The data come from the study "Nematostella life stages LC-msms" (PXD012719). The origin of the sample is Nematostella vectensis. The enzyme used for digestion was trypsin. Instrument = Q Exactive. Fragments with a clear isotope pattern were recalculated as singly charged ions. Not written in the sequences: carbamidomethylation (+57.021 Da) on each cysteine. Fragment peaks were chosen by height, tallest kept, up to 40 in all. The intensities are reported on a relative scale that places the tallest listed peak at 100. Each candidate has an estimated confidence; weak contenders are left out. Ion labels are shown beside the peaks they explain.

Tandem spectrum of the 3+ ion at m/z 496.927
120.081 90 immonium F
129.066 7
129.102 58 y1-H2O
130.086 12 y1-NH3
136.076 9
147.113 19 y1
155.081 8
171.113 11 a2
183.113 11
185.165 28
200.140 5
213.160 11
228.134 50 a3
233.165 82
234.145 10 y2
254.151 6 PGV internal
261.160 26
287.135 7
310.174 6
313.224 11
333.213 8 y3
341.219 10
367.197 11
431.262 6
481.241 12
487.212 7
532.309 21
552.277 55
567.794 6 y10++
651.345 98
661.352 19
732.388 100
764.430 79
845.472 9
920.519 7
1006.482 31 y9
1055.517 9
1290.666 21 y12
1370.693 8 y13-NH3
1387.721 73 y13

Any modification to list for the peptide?
No modifications to list.

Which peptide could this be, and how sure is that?
#1 TPGVKPGQFEDVSK | 99%